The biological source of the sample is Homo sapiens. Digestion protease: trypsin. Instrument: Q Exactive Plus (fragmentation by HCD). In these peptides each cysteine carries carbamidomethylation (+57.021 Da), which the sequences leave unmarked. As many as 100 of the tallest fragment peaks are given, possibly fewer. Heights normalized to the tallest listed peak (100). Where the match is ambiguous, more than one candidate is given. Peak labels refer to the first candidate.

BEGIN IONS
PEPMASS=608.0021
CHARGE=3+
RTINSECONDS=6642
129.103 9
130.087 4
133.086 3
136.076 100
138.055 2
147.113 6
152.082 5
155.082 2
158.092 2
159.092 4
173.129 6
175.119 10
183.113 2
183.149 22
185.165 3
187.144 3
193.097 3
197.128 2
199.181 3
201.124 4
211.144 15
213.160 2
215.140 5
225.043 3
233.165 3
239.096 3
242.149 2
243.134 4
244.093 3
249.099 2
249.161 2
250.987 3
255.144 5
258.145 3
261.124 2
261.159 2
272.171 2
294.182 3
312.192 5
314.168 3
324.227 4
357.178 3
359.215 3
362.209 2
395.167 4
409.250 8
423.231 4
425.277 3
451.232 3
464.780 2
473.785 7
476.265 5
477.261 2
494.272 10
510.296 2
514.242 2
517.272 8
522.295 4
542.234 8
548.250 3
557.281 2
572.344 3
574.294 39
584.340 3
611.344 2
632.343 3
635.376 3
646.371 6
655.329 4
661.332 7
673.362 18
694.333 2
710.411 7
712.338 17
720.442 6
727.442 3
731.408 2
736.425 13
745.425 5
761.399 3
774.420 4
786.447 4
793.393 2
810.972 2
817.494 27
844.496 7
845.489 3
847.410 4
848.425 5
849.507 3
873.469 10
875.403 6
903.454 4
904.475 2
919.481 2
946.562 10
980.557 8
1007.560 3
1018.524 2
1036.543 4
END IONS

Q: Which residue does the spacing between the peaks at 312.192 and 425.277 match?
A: The two peaks differ by 113.085; this matches leucine or isoleucine (L/I), residue mass 113.084.

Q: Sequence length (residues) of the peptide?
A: A total of 17 residues.

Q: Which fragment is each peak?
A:
y1 175.119
y2 272.171
y5 517.272
y6 574.294
y7 673.362
y8 786.447
b3 312.192
b4 425.277
b6 611.344
b7 710.411
b8 873.469
b9 1036.543
y1-NH3 158.092
y2-NH3 255.144
y12-NH3(2+) 655.329
b3-H2O 294.182
b9-H2O 1018.524
int(PLI) 324.227
int(PLIAD) 510.296
immonium Y 136.076

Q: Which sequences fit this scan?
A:
1. TPLIADVYYIVGGTSPR	98%

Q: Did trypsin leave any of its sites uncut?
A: No missed sites.

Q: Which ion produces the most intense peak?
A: That peak, m/z 136.076, is immonium Y: the immonium ion of tyrosine.

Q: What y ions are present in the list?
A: y1, y2, y5, y6, y7 and y8.